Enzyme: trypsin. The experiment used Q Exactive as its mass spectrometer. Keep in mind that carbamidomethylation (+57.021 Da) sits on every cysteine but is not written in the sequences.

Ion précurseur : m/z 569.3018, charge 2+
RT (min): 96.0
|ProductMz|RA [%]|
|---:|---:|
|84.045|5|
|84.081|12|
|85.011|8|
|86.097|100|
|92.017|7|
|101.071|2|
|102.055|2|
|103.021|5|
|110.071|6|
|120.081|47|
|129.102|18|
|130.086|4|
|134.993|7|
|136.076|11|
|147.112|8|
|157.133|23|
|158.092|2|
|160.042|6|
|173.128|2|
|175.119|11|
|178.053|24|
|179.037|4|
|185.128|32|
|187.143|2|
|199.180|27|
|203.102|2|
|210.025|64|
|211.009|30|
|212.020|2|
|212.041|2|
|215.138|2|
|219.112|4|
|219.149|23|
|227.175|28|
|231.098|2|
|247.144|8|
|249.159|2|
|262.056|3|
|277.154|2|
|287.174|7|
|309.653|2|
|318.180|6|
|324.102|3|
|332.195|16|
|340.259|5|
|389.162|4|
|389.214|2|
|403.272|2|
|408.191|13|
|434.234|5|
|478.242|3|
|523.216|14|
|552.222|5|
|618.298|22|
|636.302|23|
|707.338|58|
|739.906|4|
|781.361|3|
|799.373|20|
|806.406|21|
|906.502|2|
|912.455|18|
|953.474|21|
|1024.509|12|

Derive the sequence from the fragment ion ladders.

The precursor sits at m/z 569.3018 with charge 2+, so the neutral mass is 1136.589 Da.

y ladder as read from the C-terminus, with water plus a proton (19.018) as the base:
y1 147.112: +128.094 = K
y3 408.191: +261.079 = a gap, perhaps C(+57.02) + T, or M(+15.99) + N
y4 523.216: +115.025 = D
y5 636.302: +113.086 = L/I
y6 707.338: +71.036 = A
y7 806.406: +99.068 = V
y8 953.474: +147.068 = F
y9 1024.509: +71.035 = A
From the last y ion up to MH+: 113.09 = L/I

b series, N-terminal end first, starting from the mass of a proton (1.007):
b2 185.128: +184.121 = a gap, perhaps A + L/I
b3 332.195: +147.067 = F

That gives LAFVALD[261.079]K; these steps do not settle the rest. Read L as L or I.

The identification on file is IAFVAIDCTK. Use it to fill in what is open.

261.079 Da is C(cam)T, whose residues add up to 261.078.
Calculated mass 1136.590 Da; observed 1136.589 Da.

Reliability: confident, 99%
Fragment matches: 147.112: y1+, 408.191: y3+, 523.216: y4+, 636.302: y5+, 707.338: y6+, 806.406: y7+, 953.474: y8+, 1024.509: y9+, 185.128: b2+, 332.195: b3+, 129.102: y1-H2O+, 130.086: y1-NH3+, 157.133: a2+, 219.112: int AF, 219.149: int FV-CO, 247.144: int FV, 318.180: int AFV, 389.214: int AFVA, 84.081: imm K-NH3, 86.097: imm L/I, 120.081: imm F